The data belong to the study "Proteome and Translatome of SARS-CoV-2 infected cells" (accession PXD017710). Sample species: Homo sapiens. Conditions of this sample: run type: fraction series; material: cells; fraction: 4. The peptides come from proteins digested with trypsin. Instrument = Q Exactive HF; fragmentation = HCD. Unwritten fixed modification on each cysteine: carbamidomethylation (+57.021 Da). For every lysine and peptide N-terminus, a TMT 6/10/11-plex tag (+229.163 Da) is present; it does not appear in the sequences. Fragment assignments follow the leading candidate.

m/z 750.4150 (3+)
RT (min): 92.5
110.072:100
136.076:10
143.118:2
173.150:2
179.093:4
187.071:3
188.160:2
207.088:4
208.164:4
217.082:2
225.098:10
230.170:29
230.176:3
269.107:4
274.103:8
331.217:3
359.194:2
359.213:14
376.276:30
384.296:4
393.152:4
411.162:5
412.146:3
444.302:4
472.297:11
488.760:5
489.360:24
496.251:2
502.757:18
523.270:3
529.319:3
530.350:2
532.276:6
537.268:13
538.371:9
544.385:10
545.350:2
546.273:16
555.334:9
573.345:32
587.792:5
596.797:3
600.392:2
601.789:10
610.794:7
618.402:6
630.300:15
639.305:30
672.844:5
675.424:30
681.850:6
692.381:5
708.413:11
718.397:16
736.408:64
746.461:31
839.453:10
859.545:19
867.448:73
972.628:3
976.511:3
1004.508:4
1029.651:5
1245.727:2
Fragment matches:
376.276,y1
489.360,y2
618.402,y3
675.424,y4
746.461,y5
859.545,y6
972.628,y7
1029.651,y8
1245.727,y10
359.213,b1
472.297,b2
573.345,b3
736.408,b4
867.448,b5
1004.508,b6
502.757,b6++
546.273,b7++
610.794,b8++
639.305,b9++
600.392,y3-H2O
555.334,b3-H2O
718.397,b4-H2O
537.268,b7-H2O++
601.789,b8-H2O++
630.300,b9-H2O++
331.217,a1
444.302,a2
545.350,a3
708.413,a4
839.453,a5
976.511,a6
187.071,internal EG
207.088,internal HS-H2O
217.082,internal SE
225.098,internal HS
269.107,internal MH
274.103,internal SEG
411.162,internal HSEG
110.072,imm H
136.076,imm Y
230.170,intact tag
Best hit: EITYMHSEGILAGELK, 0.99
Mods: only the fixed ones
Molecular formula: C95[13C]8H167N21[15N]2O30S
Mass error: +2.3 ppm
Backbone bonds with an ion: 15 of 15
Observed mass: 2248.223 Da